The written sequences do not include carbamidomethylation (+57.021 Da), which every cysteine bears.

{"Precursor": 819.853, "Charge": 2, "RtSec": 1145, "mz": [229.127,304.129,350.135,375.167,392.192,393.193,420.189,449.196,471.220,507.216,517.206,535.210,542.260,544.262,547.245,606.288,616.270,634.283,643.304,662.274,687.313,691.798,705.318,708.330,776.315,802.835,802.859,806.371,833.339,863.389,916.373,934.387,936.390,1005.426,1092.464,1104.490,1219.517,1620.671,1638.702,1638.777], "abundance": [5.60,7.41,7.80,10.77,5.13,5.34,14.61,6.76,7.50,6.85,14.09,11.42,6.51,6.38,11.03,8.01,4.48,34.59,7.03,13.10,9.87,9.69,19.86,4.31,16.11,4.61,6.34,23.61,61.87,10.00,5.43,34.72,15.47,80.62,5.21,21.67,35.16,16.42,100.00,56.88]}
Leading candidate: GGAAYDVATGNDADADR
Confidence in the match: almost certain, 99%
Elemental formula: C65H99N21O29
Theoretical neutral mass: 1637.6918 Da
Bonds covered: 9 of 16
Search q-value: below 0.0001
Protein match: Phosphoglucomutase (CCNA_00083, A0A0H3C2P3)
Location: 293-309
Organism: Caulobacter vibrioides
Neutral mass: 1637.691 Da
Residues the ladder does not order: G1-A4, A13-R17
Peak assignments: int(AYD) 350.135, a5 392.192, b5 420.189, a6 507.216, b6-H2O 517.206, b6 535.210, y5 547.245, a7 606.288, b7-H2O 616.270, b7 634.283, y6 662.274, b8-H2O 687.313, y13++ 691.798, b8 705.318, y7 776.315, b9 806.371, y8 833.339, b10 863.389, y9-H2O 916.373, y9 934.387, y10 1005.426, b12 1092.464, y11 1104.490, y12 1219.517, precursor 1638.702

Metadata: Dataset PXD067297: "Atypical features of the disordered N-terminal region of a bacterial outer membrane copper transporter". Sampled organism(s): Caulobacter vibrioides NA1000. Sample conditions: strain: NA1000; medium: PYE. Digested with trypsin. Data acquired on timsTOF Pro.